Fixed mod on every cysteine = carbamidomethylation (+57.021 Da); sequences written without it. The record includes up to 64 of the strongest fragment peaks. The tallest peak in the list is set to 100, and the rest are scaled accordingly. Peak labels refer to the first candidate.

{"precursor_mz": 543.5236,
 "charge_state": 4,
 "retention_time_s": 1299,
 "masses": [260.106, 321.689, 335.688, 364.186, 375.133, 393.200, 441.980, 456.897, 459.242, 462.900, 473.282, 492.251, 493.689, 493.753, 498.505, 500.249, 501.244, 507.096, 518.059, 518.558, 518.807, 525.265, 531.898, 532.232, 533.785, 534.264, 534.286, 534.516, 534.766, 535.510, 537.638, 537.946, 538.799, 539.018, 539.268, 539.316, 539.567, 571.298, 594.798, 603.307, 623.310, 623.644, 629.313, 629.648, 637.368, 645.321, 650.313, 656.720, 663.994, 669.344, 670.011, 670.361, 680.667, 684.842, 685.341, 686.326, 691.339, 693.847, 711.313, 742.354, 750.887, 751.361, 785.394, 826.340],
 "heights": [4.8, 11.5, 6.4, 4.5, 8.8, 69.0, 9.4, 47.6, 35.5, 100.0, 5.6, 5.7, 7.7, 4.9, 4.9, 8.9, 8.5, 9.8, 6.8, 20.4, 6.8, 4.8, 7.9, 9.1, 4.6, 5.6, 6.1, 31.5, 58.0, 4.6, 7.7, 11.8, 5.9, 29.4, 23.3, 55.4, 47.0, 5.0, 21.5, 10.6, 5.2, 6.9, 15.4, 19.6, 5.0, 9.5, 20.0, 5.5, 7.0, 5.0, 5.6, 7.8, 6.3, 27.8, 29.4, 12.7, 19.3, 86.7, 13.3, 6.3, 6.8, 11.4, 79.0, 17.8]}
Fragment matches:
y10++	594.798
y11++ +T	645.321
y12++ +P	693.847
y12+++	462.900
y13++ +D	751.361
y13+++	501.244
y14+++ +V	534.264
y16+++ +RE	629.313
y17+++ +W	691.339
b4	571.298
b5 +V	670.361
b5++	335.688
b6 +D	785.394
b6++	393.200
b8++ +PT	492.251
y12-H2O++	684.842
y13-H2O++	742.354
precursor-H2O++++	539.018
precursor-NH3++++	539.268
internal REVD	500.249
y16+++ 13C	629.648
y12-H2O++ 13C	685.341
Candidates:
1) VWREVDPTGQAKNRNHTY 0.90
Modified residues: none | Elemental formula: C94H143N31O29 | Mass error: -0.7 ppm | Share of listed intensity explained: 51% | Bonds covered: 7 of 17 | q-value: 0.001 | Protein match: Mitochondrial NADH:ubiquinone oxidoreductase 16 kDa subunit (CHLRE_08g378050v5, Q6QAY0) | Protein positions: 70-87 | Neutral mass: 2170.065 Da | Order taken from the database: R3-E4, G9-Y18

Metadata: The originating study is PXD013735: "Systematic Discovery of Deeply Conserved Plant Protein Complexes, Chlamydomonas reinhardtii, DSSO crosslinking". The biological material was derived from Chlamydomonas reinhardtii. Native lysate fractionated on BioSep SEC-s-4000; fractions crosslinked with 0.5 mM DSSO for 1 h, ultrafiltered, reduced/alkylated, digested with trypsin or chymotrypsin, C18 desalted; Orbitrap Fusion Lumos, 135 min data-dependent MS2 (CID) and MS3 (HCD) crosslink method. Experimental condition: run type: fraction series; strain: UTEX 90; material: whole-cell native extract; treatment: DSSO crosslinking (0.5 mM, 1 hour); extract: size exclusion chromatography fraction of native extract; fraction: SEC fraction 6. The proteins underwent chymotrypsin digestion. MS2 spectra: CID, acquired on Orbitrap Fusion Lumos.